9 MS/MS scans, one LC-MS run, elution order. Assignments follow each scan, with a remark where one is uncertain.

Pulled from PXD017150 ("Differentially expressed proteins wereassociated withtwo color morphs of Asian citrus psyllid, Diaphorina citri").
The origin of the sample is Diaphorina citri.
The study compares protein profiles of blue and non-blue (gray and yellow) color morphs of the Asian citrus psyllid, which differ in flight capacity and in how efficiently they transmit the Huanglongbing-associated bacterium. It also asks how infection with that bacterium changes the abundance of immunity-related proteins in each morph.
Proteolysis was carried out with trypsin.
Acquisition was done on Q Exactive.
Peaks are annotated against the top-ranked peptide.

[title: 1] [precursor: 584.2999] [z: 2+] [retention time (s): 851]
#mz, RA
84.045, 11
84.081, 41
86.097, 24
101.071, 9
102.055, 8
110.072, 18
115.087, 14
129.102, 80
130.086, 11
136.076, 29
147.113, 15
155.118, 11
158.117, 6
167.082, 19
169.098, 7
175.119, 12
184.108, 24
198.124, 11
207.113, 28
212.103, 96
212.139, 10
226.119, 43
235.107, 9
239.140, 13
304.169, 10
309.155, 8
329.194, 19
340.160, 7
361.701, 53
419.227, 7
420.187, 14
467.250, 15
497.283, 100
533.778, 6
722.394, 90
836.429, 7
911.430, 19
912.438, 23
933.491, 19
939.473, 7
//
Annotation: nothing assigned
Peptide candidates: unknown
Observed mass: 1166.585 Da

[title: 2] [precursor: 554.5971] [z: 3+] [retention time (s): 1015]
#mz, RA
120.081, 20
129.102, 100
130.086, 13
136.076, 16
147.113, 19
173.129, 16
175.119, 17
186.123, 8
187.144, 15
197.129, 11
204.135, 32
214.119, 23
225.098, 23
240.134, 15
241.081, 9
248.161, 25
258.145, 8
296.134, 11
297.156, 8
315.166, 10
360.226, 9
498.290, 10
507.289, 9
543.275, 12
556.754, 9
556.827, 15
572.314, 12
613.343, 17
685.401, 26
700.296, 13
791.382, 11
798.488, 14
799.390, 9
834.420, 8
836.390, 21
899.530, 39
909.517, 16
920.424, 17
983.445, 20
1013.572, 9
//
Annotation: nothing assigned
Peptide candidates: not identified
Observed mass: 1660.769 Da

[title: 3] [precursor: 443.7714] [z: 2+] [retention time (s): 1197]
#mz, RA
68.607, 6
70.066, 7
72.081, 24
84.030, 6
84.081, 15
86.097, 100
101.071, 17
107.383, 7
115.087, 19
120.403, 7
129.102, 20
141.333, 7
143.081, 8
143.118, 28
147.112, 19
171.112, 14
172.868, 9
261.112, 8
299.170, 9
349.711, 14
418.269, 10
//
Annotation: 147.112 = y1 +K, 418.269 = y4 +SAL, 171.112 = b2 +LG, 299.170 = b3 +Q, 129.102 = y1-H2O, 349.711 = y7-H2O++, 143.118 = a2, 72.081 = immonium V, 84.081 = immonium K-NH3, 86.097 = immonium L/I, 101.071 = immonium Q
Peptide candidates: {"LGQAVSALK": "65%"}
Observed mass: 885.528 Da

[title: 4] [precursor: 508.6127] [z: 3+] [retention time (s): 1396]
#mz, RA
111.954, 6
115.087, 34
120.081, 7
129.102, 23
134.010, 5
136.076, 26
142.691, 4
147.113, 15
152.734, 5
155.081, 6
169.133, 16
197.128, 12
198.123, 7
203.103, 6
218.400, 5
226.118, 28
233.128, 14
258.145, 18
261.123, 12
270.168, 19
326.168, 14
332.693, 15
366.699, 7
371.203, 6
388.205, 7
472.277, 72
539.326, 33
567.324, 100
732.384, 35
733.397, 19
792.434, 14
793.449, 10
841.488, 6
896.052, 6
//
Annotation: nothing assigned
Peptide candidates: unidentified
Observed mass: 1522.816 Da

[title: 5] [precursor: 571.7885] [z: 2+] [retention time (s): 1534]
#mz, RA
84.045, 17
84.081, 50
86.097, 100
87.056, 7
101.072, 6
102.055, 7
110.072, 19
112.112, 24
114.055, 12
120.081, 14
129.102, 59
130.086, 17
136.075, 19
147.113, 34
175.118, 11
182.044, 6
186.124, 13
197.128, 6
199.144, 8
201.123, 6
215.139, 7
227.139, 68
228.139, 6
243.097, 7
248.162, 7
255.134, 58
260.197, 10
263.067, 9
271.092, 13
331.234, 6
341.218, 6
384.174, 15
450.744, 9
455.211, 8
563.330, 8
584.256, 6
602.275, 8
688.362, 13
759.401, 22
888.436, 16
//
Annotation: nothing assigned
Peptide candidates: no confident match
Observed mass: 1141.562 Da

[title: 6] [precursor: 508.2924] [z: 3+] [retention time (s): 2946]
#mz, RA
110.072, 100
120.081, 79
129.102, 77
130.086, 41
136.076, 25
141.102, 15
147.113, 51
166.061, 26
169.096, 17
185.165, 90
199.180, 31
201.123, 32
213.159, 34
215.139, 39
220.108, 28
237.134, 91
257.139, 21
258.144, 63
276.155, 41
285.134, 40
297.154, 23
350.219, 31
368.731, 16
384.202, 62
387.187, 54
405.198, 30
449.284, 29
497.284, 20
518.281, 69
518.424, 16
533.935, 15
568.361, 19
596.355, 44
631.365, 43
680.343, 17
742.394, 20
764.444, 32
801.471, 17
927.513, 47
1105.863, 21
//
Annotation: nothing assigned
Peptide candidates: no confident match
Observed mass: 1521.855 Da

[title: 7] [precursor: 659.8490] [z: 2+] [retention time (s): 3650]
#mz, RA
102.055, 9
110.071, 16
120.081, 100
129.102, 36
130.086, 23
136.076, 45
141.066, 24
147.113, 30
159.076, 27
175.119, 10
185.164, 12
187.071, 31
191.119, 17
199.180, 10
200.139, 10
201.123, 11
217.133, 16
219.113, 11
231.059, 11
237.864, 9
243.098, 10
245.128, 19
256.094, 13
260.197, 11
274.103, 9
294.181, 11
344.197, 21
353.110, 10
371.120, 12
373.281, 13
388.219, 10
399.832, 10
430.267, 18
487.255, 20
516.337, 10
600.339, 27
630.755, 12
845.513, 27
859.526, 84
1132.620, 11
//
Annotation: nothing assigned
Peptide candidates: no reliable match
Observed mass: 1317.683 Da

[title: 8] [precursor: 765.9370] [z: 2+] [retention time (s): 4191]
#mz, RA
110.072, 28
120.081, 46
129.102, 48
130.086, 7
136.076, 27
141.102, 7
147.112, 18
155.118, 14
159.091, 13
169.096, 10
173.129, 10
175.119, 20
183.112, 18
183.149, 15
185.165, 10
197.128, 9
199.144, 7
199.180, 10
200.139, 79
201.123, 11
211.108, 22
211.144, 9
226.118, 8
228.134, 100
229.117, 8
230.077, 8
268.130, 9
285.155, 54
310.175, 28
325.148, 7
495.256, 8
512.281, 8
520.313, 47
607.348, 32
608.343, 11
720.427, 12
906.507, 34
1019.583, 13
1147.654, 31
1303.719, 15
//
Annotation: nothing assigned
Peptide candidates: no reliable match
Observed mass: 1529.859 Da

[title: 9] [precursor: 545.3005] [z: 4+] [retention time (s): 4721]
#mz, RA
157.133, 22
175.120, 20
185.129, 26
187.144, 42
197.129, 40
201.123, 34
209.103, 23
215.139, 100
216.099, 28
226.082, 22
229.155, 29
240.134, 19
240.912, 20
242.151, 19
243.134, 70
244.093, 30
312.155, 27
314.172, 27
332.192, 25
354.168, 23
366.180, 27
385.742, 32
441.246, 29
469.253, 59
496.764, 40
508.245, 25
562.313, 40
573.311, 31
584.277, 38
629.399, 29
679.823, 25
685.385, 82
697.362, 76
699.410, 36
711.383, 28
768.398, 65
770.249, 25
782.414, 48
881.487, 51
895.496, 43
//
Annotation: nothing assigned
Peptide candidates: unidentified
Observed mass: 2177.173 Da